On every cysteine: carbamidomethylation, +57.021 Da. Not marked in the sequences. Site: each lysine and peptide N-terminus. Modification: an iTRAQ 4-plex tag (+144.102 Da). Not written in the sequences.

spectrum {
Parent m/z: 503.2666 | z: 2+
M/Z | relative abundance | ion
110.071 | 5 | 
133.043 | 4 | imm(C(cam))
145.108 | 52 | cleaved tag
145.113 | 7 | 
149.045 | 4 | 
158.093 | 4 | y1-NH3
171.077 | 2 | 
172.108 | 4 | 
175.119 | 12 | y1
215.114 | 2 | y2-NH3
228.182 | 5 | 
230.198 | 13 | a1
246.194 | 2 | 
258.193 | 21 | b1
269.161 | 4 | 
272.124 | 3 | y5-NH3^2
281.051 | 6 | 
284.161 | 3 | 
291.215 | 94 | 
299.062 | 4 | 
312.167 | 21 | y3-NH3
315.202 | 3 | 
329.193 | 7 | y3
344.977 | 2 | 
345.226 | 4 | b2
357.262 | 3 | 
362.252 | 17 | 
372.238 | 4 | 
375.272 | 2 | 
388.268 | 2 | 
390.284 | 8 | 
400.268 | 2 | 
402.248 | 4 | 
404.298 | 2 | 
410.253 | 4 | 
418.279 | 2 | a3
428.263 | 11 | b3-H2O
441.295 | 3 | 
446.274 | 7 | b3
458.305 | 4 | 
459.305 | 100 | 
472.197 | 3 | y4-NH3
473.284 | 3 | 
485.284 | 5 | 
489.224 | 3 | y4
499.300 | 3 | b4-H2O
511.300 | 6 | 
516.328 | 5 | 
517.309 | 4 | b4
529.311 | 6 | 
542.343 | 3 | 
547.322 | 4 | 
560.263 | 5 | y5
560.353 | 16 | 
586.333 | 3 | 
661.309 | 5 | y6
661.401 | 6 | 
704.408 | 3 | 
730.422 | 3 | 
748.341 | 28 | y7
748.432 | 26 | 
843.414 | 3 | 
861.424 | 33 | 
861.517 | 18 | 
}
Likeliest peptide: LSTACPGR
How sure: 0.99
Other contenders: none in contention
Theoretical neutral mass: 1004.5195 Da | Cleavages seen: 6 of 7 | Source protein: Exportin-2 (Cse1l, Q9ERK4) | Protein's organism: Mus musculus

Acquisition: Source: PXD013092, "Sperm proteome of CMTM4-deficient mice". Source organism: Mus musculus. Experimental condition: material: sperm; itraq mix: Cmtm4 knockout and wild type. Digestion was done with trypsin. Source instrument: Q Exactive.